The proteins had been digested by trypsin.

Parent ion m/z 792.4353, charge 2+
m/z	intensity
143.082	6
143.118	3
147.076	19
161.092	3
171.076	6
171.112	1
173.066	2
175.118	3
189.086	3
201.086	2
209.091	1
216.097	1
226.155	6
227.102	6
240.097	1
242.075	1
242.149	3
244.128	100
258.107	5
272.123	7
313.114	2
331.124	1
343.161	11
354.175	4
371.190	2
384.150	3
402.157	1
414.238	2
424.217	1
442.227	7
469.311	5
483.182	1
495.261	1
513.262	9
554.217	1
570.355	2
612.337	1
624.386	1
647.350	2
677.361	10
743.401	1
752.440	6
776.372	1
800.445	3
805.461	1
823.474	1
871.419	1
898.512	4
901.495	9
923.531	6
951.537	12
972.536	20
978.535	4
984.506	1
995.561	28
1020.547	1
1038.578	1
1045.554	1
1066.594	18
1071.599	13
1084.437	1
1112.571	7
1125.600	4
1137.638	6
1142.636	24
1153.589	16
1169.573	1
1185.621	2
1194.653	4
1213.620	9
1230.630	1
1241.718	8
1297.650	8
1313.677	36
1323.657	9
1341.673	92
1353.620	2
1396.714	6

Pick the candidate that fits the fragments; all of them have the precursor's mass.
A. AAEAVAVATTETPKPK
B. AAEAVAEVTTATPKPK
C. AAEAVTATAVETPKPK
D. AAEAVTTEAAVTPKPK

Option: A; peptide: AAEAVAVATTETPKPK. How many b and y ions does each candidate match? 14 for A, 10 for B, 8 for C and 8 for D.

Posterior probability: 0.99
Fragment assignments:
* 469.311 = y4
* 570.355 = y5
* 800.445 = y7
* 901.495 = y8
* 972.536 = y9
* 1071.599 = y10
* 1142.636 = y11
* 1241.718 = y12
* 143.082 = b2
* 272.123 = b3
* 343.161 = b4
* 442.227 = b5
* 513.262 = b6
* 612.337 = b7
* 226.155 = y2-H2O
* 1125.600 = y11-NH3
* 424.217 = b5-H2O
* 495.261 = b6-H2O
* 1323.657 = b14-NH3
* 244.128 = a3
* 242.149 = int. AVA
* 371.190 = int. AEAV